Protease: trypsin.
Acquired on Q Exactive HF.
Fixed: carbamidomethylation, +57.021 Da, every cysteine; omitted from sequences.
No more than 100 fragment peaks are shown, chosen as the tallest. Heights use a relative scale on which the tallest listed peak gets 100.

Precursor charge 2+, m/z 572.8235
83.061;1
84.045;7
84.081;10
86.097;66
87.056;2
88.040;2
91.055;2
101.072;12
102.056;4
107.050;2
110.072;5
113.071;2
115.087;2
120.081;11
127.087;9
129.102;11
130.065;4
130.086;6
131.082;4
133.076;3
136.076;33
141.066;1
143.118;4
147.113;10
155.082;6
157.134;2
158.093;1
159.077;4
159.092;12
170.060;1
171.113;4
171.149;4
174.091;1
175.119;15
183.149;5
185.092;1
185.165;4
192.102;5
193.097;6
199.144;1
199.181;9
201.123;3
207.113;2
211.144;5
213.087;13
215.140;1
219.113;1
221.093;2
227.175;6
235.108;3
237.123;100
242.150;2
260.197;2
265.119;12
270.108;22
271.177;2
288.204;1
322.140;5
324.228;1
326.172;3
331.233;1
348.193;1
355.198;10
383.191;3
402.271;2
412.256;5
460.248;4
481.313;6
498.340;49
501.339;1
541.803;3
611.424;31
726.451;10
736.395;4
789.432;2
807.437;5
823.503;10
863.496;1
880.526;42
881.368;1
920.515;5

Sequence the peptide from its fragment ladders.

The precursor at m/z 572.8235, charge 2+, has a neutral mass of 1143.632 Da.

y series, reading in from the C-terminus, initial value water plus a proton (19.018):
y1 175.119: +156.101 = R
y2 288.204: +113.085 = L/I
y4 498.340: +210.136 = a gap that could be L/I + P
y5 611.424: +113.084 = L/I
y6 726.451: +115.027 = D
y7 823.503: +97.052 = P
y8 880.526: +57.023 = G
End of the y ladder to MH+: 264.11 = a gap that could be T + Y

Take a proton (1.007) as the start and read the b series from the N-terminus:
b2 265.119: +264.112 = a gap that could be T + Y
b3 322.140: +57.021 = G

Partial sequence: [gap 264.112]GPDL[gap 210.136]LR. I and L are not distinguished.

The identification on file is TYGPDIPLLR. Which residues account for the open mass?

Gap 264.112 -> TY (264.111)
Gap 210.136 -> PL (210.137)
Calculated mass 1143.629 Da; observed 1143.632 Da.

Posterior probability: 0.99
Annotation: L/I immonium 86.10, D immonium 88.04, int(GP-CO) 127.09, Y immonium 136.08, int(GP) 155.08, y1-NH3 158.09, y1 175.12, int(IP-CO) 183.15, int(PD-CO) 185.09, int(YG-CO) 193.10, int(LL-CO) 199.18, int(IP) 211.14, int(PD) 213.09, int(YG) 221.09, int(LL) 227.18, a2 237.12, b2 265.12, int(GPD) 270.11, y2-NH3 271.18, y2 288.20, b3 322.14, int(IPL) 324.23, int(PDI) 326.17, int(GPDI) 383.19, y7²⁺ 412.26, y4-NH3 481.31, y4 498.34, y5 611.42, y6 726.45, y7 823.50, y8-NH3 863.50, y8 880.53